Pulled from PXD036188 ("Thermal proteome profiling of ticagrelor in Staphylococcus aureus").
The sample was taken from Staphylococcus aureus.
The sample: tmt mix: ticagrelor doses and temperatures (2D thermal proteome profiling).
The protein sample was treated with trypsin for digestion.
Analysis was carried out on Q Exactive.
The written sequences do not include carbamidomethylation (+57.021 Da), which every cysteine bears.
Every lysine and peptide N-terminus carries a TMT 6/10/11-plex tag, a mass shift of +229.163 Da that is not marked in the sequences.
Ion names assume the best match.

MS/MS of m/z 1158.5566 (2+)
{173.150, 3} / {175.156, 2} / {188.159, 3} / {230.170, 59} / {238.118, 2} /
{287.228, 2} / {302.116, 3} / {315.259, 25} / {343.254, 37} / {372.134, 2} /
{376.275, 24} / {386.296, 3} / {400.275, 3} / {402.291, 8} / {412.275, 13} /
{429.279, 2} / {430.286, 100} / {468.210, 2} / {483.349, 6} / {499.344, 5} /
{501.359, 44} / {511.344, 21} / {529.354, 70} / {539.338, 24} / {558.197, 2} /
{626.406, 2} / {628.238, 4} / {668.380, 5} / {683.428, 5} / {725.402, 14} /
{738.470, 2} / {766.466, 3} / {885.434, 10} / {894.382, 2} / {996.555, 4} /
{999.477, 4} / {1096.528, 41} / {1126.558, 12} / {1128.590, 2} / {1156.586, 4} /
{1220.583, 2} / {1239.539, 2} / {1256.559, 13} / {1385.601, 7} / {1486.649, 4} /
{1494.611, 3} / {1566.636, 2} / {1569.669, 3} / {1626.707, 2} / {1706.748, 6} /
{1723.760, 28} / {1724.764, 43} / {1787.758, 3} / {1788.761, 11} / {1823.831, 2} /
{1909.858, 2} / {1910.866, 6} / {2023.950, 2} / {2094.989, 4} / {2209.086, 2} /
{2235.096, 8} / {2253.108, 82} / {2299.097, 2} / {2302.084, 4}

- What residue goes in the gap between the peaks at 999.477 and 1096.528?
  The gap is 97.051, which matches proline (P), residue mass 97.053.

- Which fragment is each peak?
  - 230.170: intact tag
- 302.116: int. PGM[Oxidation]
- 315.259: a1
- 343.254: b1
- 372.134: int. CPN
- 376.275: y1
- 402.291: a2
- 412.275: b2-H2O
- 430.286: b2
- 501.359: a3
- 511.344: b3-H2O
- 529.354: b3
- 539.338: y2
- 558.197: int. PNCGE
- 626.406: b4
- 668.380: y3
- 683.428: b5
- 725.402: y4
- 766.466: b6-CH4SO
- 885.434: y5
- 894.382: y13²⁺
- 996.555: b8-CH4SO
- 999.477: y6
- 1096.528: y7
- 1126.558: prec-CH4SO²⁺
- 1156.586: b9-CH4SO
- 1220.583: b9
- 1239.539: y8-NH3
- 1256.559: y8
- 1385.601: y9
- 1486.649: y10
- 1626.707: y12-CH4SO
- 1723.760: y13-CH4SO
- 1724.764: y13-CH4SO isotope
- 1787.758: y13
- 1909.858: y15-CH4SO

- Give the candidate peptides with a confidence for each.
  1. ISVPGM[Oxidation]TECPNCGEYK	99%

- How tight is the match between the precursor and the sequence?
  The calculated m/z is 1158.5574, so the error is -0.7 ppm.

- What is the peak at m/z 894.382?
  The peak at m/z 894.382 is the ion y13²⁺, which here means the last 13 residues (PGMTECPNCGEYK), charge 2+.

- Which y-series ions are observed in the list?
  y1, y2, y3, y4, y5, y6, y7, y8, y9, y10 and y13.

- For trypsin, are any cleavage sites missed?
  Missed cleavages: none.